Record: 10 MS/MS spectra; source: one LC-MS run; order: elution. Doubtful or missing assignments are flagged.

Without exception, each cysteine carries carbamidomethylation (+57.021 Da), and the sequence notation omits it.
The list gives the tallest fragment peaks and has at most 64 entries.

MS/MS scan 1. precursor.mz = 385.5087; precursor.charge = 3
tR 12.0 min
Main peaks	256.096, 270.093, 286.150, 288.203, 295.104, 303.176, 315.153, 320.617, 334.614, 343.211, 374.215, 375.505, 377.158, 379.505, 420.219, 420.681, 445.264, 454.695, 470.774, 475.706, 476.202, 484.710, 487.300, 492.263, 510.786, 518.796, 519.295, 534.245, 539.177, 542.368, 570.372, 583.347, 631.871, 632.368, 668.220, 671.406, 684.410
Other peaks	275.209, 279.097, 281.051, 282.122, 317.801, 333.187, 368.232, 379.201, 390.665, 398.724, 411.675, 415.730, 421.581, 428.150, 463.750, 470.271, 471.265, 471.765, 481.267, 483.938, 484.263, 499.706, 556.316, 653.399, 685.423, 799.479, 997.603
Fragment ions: y2 +QR 303.176, y3 +A 374.215, y4 +L 487.300, y7++ +GE[+37.9469]E 420.681, y8++ +Q 484.710, y9++ +V 534.245, b5 539.177, b6 +E 668.220, y2-NH3 286.150, y4-NH3 470.271, y7-H2O++ 411.675, y8-H2O++ 475.706, y8-NH3++ 476.202, parent-H2O+++ 379.505
Peptide: SVQGEELAQR + a calcium ion in place of two protons (+37.947 Da) (site open)
Conf.: 0.90
Neutral mass: 1153.504 Da

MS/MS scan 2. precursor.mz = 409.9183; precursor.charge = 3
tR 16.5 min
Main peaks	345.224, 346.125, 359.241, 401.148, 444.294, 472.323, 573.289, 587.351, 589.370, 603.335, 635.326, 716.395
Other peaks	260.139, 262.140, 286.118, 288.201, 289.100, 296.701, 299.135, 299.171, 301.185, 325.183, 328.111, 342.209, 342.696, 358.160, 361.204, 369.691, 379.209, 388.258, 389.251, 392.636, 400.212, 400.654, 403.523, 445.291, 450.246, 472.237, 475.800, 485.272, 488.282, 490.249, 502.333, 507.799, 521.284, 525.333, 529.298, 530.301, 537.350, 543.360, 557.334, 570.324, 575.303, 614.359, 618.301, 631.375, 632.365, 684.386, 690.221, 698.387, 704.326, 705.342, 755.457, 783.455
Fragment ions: y3 +VAR 345.224, y4 +V 444.294, y5 +V 543.360, y9++ 507.799, y10++ +V 557.334, b5 537.350, b6 +M[+15.9949] 684.386, b6++ 342.696, b7 +V 783.455, y9-CH4SO++ 475.800, y10-CH4SO++ 525.333, a7 755.457
Peptide: LVRPAM[+15.9949]VVVAR picked at isotope +1
Conf.: 0.80
Competing matches: anything else, 0.20
Neutral mass: 1226.733 Da (M+1 peak)

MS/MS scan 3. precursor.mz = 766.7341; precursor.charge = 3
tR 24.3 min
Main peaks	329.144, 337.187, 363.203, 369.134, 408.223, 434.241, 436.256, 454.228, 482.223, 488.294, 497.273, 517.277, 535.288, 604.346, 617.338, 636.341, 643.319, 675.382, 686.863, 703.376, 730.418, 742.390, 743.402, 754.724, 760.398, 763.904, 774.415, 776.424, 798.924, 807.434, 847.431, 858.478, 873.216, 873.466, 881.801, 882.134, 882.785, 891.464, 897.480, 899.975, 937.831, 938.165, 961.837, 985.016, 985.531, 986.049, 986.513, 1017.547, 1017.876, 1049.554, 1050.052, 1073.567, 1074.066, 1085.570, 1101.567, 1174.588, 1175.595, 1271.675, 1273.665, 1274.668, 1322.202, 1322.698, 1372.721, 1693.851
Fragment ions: y4 488.294, y5 +E 617.338, y6 +L 730.418, y7 +Q 858.478, y9 +NE 1101.567, y11 +GL 1271.675, y11++ 636.341, y12 +T 1372.721, y12++ 686.863, y13++ +I 743.402, y14++ +Q 807.434, y16++ +GQ 899.975, y18++ +GL 985.016, y19++ +E 1049.554, b3 +QAE 329.144, y14-NH3++ 798.924, y16-NH3++ 891.464, b4-NH3 369.134, b5-NH3 482.223, parent-H2O+++ 760.398, y19++ 13C 1050.052
Peptide: QAEGLGQQITGLNEQLEQGRK picked at isotope +1
Conf.: 0.99
PTMs: none; Chemical formula: C95H161N31O35; Calculated mass: 2296.1771 Da; Protein's organism: Myxococcus xanthus; Neutral mass: 2297.180 Da (M+1 peak)

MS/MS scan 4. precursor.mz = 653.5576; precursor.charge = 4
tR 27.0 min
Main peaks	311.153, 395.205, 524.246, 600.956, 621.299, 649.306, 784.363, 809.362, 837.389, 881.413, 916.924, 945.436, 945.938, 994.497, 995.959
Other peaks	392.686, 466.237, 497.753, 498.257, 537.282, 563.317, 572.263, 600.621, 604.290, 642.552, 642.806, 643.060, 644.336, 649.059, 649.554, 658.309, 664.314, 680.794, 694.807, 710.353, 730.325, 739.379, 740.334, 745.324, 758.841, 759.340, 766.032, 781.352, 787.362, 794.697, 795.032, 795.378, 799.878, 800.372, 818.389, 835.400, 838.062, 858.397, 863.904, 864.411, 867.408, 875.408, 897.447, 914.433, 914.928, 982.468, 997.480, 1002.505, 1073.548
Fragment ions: y3 +GYR 395.205, y4 +E 524.246, y5 +P 621.299, y5++ 311.153, y6 +Y 784.363, y6++ 392.686, y7 +I 897.447, y8 +P 994.497, y8++ 497.753, y20+++ 794.697, y21+++ +A 818.389, y22+++ +G 837.389, b15++ 809.362, b17++ +PI 914.433, b18++ +Y 995.959, parent-H2O++++ 649.059, parent-NH3++++ 649.306, y8++ 13C 498.257, parent-NH3++++ 13C 649.554, y20+++ 13C 795.032, b17++ 13C 914.928
Peptide: TGASLMTTVAYPEEKPIYPEGYR + a calcium ion in place of two protons (+37.947 Da) (site open)
Conf.: 0.40
Competing matches: anything else, 0.60
Neutral mass: 2610.201 Da

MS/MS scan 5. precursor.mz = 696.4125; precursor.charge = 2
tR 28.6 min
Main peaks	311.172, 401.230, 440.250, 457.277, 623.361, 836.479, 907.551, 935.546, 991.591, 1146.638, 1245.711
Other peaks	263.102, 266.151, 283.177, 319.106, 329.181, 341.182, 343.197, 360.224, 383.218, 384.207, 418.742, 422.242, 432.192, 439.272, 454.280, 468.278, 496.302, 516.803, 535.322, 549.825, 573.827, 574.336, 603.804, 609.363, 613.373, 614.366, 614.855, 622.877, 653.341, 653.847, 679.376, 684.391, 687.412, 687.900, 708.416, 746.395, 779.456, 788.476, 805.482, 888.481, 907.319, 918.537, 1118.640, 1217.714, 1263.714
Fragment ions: y3 +NVK 360.224, y4 +P 457.277, y6 +GV 613.373, y10 991.591, y10++ 496.302, y12++ +PR 622.877, b3 +FPR 401.230, b6 +PPL 708.416, b7 +A 779.456, b8 +G 836.479, b8++ 418.742, b9 +V 935.546, b9++ 468.278, b10++ +P 516.803, b11 +N 1146.638, b11++ 573.827, b12 +V 1245.711, b12++ 623.361, y3-NH3 343.197, y4-NH3 440.250, y12-NH3++ 614.366, b3-H2O 383.218, b3-NH3 384.207, a9 907.551, a11 1118.640, a12 1217.714, parent-H2O++ 687.412, parent-NH3++ 687.900, internal VPN 311.172, internal PPLAGV 535.322
Peptide: FPRPPLAGVPNVK
Conf.: 0.99
PTMs: none; Chemical formula: C66H106N18O15; Calculated mass: 1390.8085 Da; Protein's organism: Myxococcus xanthus; Neutral mass: 1390.810 Da

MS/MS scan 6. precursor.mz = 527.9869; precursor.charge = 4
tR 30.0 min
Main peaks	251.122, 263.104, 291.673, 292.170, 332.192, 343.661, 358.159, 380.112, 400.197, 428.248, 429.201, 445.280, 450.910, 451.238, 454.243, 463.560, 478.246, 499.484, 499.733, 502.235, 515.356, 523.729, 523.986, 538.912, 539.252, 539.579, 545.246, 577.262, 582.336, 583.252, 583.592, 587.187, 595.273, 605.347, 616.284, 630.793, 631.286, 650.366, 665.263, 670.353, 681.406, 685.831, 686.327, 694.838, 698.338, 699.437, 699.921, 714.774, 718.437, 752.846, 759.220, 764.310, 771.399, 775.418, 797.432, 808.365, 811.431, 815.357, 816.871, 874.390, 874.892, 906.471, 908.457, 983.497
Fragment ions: y3 +NAK 332.192, y4 +I 445.280, y5 +H 582.336, y5++ 291.673, y6 +V 681.406, y13+++ 450.910, y15++ +ED[+37.9469] 816.871, y16++ +D 874.390, y16+++ 583.252, y17+++ +V 616.284, b2 +DF 263.104, b6 759.220, y4-NH3 428.248, y15-NH3++ 808.365, parent-NH3++++ 523.729, y16++ 13C 874.892
Peptide: DFVDEDPGMEALAVHINAK, carrying a calcium ion in place of two protons (+37.947 Da) at an undetermined site
Conf.: 0.40
Competing matches: anything else, 0.60
Neutral mass: 2107.918 Da

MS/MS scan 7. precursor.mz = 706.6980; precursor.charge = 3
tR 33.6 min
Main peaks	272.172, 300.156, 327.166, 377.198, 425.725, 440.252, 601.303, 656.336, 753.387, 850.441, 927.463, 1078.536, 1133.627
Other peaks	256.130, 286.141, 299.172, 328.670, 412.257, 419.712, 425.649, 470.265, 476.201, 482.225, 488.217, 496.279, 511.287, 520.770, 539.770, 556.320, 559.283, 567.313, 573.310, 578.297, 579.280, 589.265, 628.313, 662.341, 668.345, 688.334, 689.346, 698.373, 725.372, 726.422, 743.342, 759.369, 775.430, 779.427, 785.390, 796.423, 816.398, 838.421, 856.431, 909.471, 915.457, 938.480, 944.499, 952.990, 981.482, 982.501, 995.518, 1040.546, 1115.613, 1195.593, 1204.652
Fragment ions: y2 +PR 272.172, y5 +SAE 559.283, y6 +P 656.336, y6++ 328.670, y7 +P 753.387, y7++ 377.198, y8 +P 850.441, y8++ 425.725, y9 +M 981.482, y10 +P 1078.536, y10++ 539.770, b3 +ALD 300.156, b5 +LG 470.265, b6 +M 601.303, b8 +PS 785.390, b9 +A 856.431, b10 +A 927.463, b11 +I 1040.546, y16-NH3++ 816.398, b9-H2O 838.421, a6 573.310, internal PSA 256.130, internal DLG 286.141, internal PSAA 327.166, internal PSAAI 440.252, internal PPSAE 482.225, internal PPPSAE 579.280
Peptide: ALDLGMPSAAIPMPPPSAEPR
Conf.: 0.99
PTMs: none; Chemical formula: C93H152N24O28S2; Calculated mass: 2117.0649 Da; Protein's organism: Myxococcus xanthus; Neutral mass: 2117.072 Da

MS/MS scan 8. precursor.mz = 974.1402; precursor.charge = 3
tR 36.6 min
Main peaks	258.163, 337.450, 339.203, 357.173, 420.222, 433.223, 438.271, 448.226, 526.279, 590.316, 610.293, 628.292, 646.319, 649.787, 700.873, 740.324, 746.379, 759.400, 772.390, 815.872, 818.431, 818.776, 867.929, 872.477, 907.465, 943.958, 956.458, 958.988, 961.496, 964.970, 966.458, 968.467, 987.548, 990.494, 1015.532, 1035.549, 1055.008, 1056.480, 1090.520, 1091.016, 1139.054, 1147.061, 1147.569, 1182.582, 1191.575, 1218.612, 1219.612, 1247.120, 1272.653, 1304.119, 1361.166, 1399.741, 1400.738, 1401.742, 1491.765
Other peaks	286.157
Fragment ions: y6 646.319, y7 +I 759.400, y8 +L 872.477, y9 +Y 1035.549, y17++ 990.494, y18++ +E 1055.008, y19++ +A 1090.520, y20++ +L 1147.061, y21++ +A 1182.582, y23++ +N[+0.9840]Q 1304.119, b6 628.292, b6-H2O 610.293, parent-NH3+++ 968.467, y19++ 13C 1091.016, y20++ 13C 1147.569
Peptide: EALN[+0.9840]QALAEEMERDANVYLIGEEVGR
Conf.: 0.65
Competing matches: EALNQ[+0.9840]ALAEEMERDANVYLIGEEVGR, 0.20
Protein's organism: Myxococcus xanthus; Neutral mass: 2919.399 Da

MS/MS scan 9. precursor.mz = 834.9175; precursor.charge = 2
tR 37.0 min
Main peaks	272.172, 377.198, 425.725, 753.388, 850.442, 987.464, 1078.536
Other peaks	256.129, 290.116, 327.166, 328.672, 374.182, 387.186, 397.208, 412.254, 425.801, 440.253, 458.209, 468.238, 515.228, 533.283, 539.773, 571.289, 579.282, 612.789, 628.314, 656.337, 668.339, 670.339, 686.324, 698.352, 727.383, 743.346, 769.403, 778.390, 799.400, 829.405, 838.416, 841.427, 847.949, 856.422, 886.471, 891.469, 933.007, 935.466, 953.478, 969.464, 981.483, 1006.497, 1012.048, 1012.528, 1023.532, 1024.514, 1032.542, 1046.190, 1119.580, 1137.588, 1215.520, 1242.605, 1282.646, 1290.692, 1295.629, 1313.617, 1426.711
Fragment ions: y3 +HAF 374.182, y6 +YQL 778.390, y7 +L 891.469, y8 +D 1006.497, y9 +I 1119.580, y10 +Y 1282.646, b4 387.186
Peptide: LGTDYIDLYQLHAF
Conf.: 0.90
PTMs: none; Chemical formula: C79H113N17O23; Calculated mass: 1667.8195 Da; Protein's organism: Myxococcus xanthus; Neutral mass: 1667.820 Da

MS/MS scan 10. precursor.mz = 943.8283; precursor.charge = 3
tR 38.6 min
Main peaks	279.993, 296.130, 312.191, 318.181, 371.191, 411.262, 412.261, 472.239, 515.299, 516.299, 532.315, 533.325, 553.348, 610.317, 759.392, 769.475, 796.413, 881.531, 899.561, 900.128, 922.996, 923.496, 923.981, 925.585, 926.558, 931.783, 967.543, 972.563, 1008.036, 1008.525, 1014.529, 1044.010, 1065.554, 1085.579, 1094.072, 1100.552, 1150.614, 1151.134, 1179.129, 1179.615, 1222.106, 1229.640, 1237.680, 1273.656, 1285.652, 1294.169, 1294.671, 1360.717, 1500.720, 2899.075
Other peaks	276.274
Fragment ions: y14++ 759.392, y17++ +TLL 922.996, y19++ +AV 1008.036, y20++ +D 1065.554, y21++ +G 1094.072, y22++ +L 1150.614, y23++ +G 1179.129, y24++ +T 1229.640, y25++ +E 1294.169, b3 +IQE 371.191, b4 +T 472.239, y14-NH3 1500.720, y25-NH3++ 1285.652, b13-NH3 1294.671, y17++ 13C 923.496
Peptide: IQETGLGDAVTLLGAVSEDTVRGEIER picked at isotope +1
Conf.: 0.90
PTMs: none; Chemical formula: C119H202N34O45; Calculated mass: 2827.4563 Da; Protein's organism: Myxococcus xanthus; Neutral mass: 2828.463 Da (M+1 peak)

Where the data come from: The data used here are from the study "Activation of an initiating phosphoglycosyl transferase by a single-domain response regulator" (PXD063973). The sample comes from Myxococcus xanthus DK 1622. Cells grown exponentially in 1% CTT broth; whole-cell SLS lysis, trypsin digest and DIA, or biotin labelling, streptavidin pull-down and on-bead digest with DDA; nanoLC C18, Orbitrap Exploris 480, HCD. Recorded for this sample: strain: DK1622 background; material: cells. Protease for the digest: trypsin. Spectra were acquired by HCD fragmentation; the instrument was Orbitrap Exploris 480.